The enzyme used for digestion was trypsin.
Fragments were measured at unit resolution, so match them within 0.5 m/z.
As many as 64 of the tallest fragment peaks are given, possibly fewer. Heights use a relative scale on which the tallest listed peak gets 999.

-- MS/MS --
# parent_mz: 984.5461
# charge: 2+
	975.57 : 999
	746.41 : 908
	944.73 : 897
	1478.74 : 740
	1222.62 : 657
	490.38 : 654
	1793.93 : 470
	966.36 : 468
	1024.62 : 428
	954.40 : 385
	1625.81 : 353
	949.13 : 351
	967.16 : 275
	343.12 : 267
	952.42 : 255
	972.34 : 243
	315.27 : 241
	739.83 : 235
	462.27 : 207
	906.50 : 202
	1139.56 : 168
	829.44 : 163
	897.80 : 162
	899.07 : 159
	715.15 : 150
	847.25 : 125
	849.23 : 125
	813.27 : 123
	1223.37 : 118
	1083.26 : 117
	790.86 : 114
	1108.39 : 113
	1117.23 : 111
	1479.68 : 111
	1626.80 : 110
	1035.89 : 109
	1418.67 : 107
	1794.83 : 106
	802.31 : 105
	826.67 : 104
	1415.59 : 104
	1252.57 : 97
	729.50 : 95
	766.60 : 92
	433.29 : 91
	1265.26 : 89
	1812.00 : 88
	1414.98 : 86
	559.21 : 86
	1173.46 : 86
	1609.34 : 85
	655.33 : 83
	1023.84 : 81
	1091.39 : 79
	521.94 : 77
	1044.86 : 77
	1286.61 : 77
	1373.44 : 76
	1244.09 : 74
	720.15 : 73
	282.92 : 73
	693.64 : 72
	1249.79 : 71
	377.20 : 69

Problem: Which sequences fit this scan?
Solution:
* [TMT6plex]-IFPEIDYDK[TMT6plex]VDR 99%

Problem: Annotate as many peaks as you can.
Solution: 315.27 -> a1; 343.12 -> b1; 462.27 -> a2; 490.38 -> b2; 559.21 -> a3; 729.50 -> y4-NH3; 739.83 -> y10^2; 746.41 -> y4; 829.44 -> b5; 975.57 -> parent-H2O^2; 1024.62 -> y6; 1139.56 -> y7; 1222.62 -> b8; 1252.57 -> y8; 1478.74 -> y10; 1479.68 -> y10+i; 1625.81 -> y11; 1626.80 -> y11+i; 1793.93 -> b11; 1794.83 -> b11+i

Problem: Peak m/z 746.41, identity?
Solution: The peak at m/z 746.41 belongs to y4, i.e. the last 4 residues (KVDR), charge 1+.

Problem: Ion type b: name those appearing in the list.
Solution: b1, b2, b5, b8 and b11.